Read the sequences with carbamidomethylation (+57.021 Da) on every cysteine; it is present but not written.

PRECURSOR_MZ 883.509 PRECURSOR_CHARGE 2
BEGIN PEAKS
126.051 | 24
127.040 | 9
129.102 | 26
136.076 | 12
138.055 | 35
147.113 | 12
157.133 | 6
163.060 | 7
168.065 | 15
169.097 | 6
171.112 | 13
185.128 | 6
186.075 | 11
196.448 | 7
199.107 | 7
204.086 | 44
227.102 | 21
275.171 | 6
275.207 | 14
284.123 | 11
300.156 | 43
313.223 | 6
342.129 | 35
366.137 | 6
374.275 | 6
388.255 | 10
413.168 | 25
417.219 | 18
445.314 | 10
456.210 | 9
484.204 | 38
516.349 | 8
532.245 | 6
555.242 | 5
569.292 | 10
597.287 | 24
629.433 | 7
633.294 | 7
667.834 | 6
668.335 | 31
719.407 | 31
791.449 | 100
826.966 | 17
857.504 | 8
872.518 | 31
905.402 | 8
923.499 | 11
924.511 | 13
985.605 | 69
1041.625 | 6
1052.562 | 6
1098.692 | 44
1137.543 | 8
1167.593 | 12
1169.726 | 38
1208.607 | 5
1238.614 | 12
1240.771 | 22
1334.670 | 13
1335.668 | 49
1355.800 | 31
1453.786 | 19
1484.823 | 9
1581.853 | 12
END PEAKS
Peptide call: IAPEDAAILNELAAVKK (99%)
Mods: none
Molecular formula: C79H136N20O25
Calculated monoisotopic mass: 1764.9985 Da
Explained intensity: 57%
Bonds covered: 15 of 16
Protein: peptidylprolyl isomerase (SMACR_06278, A0A8S9A301)
Protein's organism: Sordaria macrospora
Residues the ladder does not order: N10-E11
What each peak is: 147.113: y1 | 275.207: y2 | 374.275: y3 | 445.314: y4 | 516.349: y5 | 629.433: y6 | 872.518: y8 | 985.605: y9 | 1098.692: y10 | 1169.726: y11 | 1240.771: y12 | 1355.800: y13 | 1484.823: y14 | 791.449: y15^2 | 826.966: y16^2 | 185.128: b2 | 597.287: b6 | 668.335: b7 | 129.102: y1-H2O | 157.133: a2 | 569.292: a6 | 169.097: internal AP | 171.112: internal AV | 199.107: internal PE-CO | 227.102: internal PE | 342.129: internal PED | 413.168: internal APED | 484.204: internal PEDAA

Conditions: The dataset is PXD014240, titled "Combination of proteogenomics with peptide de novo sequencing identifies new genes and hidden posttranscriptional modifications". The origin of the sample is Sordaria macrospora. Recorded for this sample: strain: R19027 (wild type); genotype: wild type; genome: PRJNA391581; material: mycelium; time: 7 days; medium: BMM liquid medium; method: trypsin digestion, pH 8. Digestion protease: trypsin.